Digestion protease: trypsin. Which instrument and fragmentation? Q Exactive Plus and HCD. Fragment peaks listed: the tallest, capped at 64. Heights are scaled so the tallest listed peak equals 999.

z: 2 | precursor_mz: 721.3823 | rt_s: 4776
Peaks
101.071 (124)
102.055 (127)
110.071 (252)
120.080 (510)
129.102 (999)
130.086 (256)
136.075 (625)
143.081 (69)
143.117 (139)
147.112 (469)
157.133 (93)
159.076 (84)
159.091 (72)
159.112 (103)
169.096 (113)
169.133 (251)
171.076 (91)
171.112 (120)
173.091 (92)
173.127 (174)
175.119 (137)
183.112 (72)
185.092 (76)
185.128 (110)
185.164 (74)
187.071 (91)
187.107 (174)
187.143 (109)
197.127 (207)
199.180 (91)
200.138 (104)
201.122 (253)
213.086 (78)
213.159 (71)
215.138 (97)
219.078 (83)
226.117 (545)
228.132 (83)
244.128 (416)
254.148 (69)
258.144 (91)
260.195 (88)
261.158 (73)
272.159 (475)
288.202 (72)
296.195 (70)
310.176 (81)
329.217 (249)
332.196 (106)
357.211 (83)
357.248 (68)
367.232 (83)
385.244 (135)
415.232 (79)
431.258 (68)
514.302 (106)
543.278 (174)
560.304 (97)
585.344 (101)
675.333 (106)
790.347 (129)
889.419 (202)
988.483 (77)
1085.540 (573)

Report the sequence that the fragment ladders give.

Precursor (2+) at m/z 721.3823: neutral mass 1440.750 Da.

y series | from C-terminus | start H2O + H+ (19.018):
y1 147.112: +128.094 = K
y2 260.195: +113.083 = L/I
y4 431.258: +171.063 = a mass that would fit G + N
y5 560.304: +129.046 = E
y6 675.333: +115.029 = D
y7 790.347: +115.014 = D
y8 889.419: +99.072 = V
y9 988.483: +99.064 = V
y10 1085.540: +97.057 = P
Between the last y ion and the whole peptide (MH+): 356.22 = a gap of unknown composition

b ions: N-terminus first, starting mass one proton (1.007):
b2 187.107: +186.100 = a mass that would fit S + V
b3 244.128: +57.021 = G
b4 357.211: +113.083 = L/I

Together the steps give [186.100 Da]GLPVVDDE[171.063 Da]LK, with each open stretch written as its mass. Leu and Ile weigh the same, so both are written L.

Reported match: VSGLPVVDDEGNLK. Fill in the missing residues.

VS accounts for the 186.100 gap (calc. 186.100).
GN accounts for the 171.063 gap (calc. 171.064).
The whole peptide comes to 1440.746 Da, against 1440.750 measured.

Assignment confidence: 0.99
Assigned peaks: 147.11 (y1), 260.20 (y2), 431.26 (y4), 560.30 (y5), 675.33 (y6), 790.35 (y7), 889.42 (y8), 988.48 (y9), 1085.54 (y10), 543.28 (y10^2), 187.11 (b2), 244.13 (b3), 357.21 (b4), 129.10 (y1-18), 130.09 (y1-17), 169.10 (b2-18), 226.12 (b3-18), 159.11 (a2), 329.22 (a4), 258.14 (internal-SGL), 296.20 (internal-PVV), 367.23 (internal-GLPV), 102.06 (immonium E)